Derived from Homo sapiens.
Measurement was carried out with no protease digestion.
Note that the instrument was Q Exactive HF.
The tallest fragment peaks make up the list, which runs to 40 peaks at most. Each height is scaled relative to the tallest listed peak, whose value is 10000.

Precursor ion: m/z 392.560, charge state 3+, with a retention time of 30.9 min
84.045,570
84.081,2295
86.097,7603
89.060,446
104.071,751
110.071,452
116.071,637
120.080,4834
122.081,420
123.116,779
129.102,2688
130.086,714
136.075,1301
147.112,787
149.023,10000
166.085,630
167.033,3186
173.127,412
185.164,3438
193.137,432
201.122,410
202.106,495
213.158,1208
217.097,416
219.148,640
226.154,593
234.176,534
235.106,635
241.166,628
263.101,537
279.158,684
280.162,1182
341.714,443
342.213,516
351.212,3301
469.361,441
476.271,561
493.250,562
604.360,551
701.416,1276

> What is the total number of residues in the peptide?
10 residues in total.

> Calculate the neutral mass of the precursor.
1174.658 Da, found by subtracting 1.00728 from the m/z and multiplying the difference by 3.

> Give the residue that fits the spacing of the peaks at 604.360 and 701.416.
The spacing of 97.056 matches proline (P), whose residue mass is 97.053.

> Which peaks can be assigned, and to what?
86.097 Imm-L/I, 120.080 Imm-F, 185.164 a2, 351.212 y6^2+, 129.102 y1-H2O, 84.081 Imm-K-NH3, 701.416 y6, 213.158 b2, 147.112 y1, 130.086 y1-NH3, 235.106 int(FD-CO), 226.154 int(PK), 84.045 Imm-E-H2O, 476.271 y4, 604.360 y5, 263.101 int(FD), 342.213 b3-H2O, 173.127 int(LS-CO), 201.122 int(LS)

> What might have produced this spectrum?
* LVFDPKELSK, secure

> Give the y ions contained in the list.
y1, y4, y5 and y6.

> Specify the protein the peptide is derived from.
Dedicator of cytokinesis protein 1 (DOCK1, Q14185), residues 810 to 819.